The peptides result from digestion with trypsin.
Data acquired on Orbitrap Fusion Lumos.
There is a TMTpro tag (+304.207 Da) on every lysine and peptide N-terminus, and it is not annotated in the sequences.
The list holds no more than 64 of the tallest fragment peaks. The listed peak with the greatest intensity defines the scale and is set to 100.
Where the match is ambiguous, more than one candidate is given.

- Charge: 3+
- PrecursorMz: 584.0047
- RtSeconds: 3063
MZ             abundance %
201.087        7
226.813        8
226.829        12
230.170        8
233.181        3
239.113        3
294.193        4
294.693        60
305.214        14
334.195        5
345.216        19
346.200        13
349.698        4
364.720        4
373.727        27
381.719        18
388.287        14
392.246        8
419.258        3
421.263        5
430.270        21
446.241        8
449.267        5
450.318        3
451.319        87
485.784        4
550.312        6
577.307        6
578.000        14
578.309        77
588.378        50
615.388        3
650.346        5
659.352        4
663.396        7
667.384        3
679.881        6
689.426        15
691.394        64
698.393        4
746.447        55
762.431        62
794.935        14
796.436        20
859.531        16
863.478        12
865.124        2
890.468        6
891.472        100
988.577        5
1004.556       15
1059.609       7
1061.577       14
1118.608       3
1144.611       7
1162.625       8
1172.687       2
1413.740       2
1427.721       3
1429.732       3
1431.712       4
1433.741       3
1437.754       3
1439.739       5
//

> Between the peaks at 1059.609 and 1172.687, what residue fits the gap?
The match is leucine or isoleucine (L/I): gap 113.078, residue mass 113.084.

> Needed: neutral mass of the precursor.
Evaluating 3 × (m/z − 1.00728) gives 1748.992 Da.

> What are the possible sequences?
SGEIAEIGTHK (0.99)

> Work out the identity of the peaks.
201.087 -> int(AE), 239.113 -> int(TH), 294.693 -> y2 2+, 305.214 -> tag ion, 345.216 -> y3 2+, 364.720 -> y4-H2O 2+, 373.727 -> y4 2+, 392.246 -> b1, 421.263 -> y5-H2O 2+, 430.270 -> y5 2+, 449.267 -> b2, 451.319 -> y1, 485.784 -> y6-H2O 2+, 550.312 -> a3, 578.000 -> p-H2O 3+, 578.309 -> b3, 588.378 -> y2, 650.346 -> b10 2+, 663.396 -> a4, 679.881 -> y10 2+, 689.426 -> y3, 691.394 -> b4, 746.447 -> y4, 762.431 -> b5, 859.531 -> y5, 863.478 -> a6, 891.472 -> b6, 988.577 -> y6, 1004.556 -> b7, 1059.609 -> y7, 1061.577 -> b8, 1144.611 -> b9-H2O, 1162.625 -> b9, 1172.687 -> y8